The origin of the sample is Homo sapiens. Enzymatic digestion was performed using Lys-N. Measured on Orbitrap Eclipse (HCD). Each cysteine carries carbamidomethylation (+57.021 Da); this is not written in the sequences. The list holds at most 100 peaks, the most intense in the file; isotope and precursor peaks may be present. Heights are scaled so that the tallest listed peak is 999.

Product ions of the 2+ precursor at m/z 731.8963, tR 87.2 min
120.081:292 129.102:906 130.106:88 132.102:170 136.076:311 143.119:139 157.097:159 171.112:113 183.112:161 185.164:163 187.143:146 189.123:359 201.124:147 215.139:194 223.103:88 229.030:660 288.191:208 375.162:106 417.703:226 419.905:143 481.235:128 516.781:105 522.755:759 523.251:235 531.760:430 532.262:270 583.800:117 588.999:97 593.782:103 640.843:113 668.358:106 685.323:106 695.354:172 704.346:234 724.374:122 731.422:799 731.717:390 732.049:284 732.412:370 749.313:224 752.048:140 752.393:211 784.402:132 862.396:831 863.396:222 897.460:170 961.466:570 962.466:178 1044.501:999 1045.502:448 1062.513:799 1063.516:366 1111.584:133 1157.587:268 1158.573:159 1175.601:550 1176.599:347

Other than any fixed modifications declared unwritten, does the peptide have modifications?
Yes. Present: oxidation on M5.

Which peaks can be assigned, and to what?
b10-H2O at 1044.501, internal-VG-CO at 129.102, b8 at 862.396, b10 at 1062.513, b10-H2O++ at 522.755, b9 at 961.466, b11 at 1175.601, b10-H2O 13C at 1045.502, b10++ at 531.760, b10 13C at 1063.516, y2 at 189.123, b11 13C at 1176.599, b10++ 13C at 532.262, b11-H2O at 1157.587, b7 at 749.313, b8 13C at 863.396, y3 at 288.191, internal-TI at 215.139, b9 13C at 962.466, y1 at 132.102, internal-VT-H2O at 183.112, b11-NH3 at 1158.573, internal-VG at 157.097, internal-VT at 201.124, internal-TI-CO at 187.143, b9++ at 481.235, y2-H2O at 171.112, b7++ at 375.162, internal-VG-CO 13C at 130.106

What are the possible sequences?
KEASM[Oxidation]EGIVTIVGL
Confidence in the match: very strong

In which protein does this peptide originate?
Neural cell adhesion molecule 1 (NCAM1, P13591), residues 563 to 576.

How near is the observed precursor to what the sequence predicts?
Calc. m/z 731.8947, error +2.2 ppm.

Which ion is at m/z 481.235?
The peak at m/z 481.235 belongs to b9++, i.e. the first 9 residues (KEASMEGIV), charge 2+.